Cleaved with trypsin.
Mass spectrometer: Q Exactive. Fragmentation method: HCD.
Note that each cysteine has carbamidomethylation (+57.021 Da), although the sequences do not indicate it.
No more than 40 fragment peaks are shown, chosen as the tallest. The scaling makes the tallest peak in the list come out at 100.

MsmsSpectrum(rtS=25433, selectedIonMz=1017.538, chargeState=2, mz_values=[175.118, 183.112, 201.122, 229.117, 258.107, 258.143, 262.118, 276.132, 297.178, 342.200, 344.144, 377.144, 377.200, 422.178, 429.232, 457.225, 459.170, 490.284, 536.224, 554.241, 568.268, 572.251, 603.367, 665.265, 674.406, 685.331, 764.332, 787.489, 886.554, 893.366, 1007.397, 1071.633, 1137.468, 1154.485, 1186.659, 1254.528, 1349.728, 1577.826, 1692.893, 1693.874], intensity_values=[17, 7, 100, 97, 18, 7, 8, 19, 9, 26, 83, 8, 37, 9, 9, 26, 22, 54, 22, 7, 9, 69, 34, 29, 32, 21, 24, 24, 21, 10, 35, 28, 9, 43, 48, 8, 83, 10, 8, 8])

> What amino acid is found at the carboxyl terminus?
Lysine [K].

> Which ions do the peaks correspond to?
- y3, 377.20
- y4, 490.28
- y5, 603.37
- y6, 674.41
- y7, 787.49
- y8, 886.55
- y10, 1071.63
- y11, 1186.66
- y12, 1349.73
- y14, 1577.83
- b2, 229.12
- b3, 342.20
- b4, 457.23
- b5, 572.25
- b6, 685.33
- y2-H2O, 258.14
- b5-H2O, 554.24
- a2, 201.12
- a4, 429.23
- int. LDD, 344.14

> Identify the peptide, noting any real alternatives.
DILDDIYDGQVLAILTEK
Confidence: 0.99

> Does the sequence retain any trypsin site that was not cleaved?
Missed sites: 0.

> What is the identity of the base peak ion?
You are looking at a2 at m/z 201.122, which corresponds to the first 2 residues (DI), charge 1+, minus CO.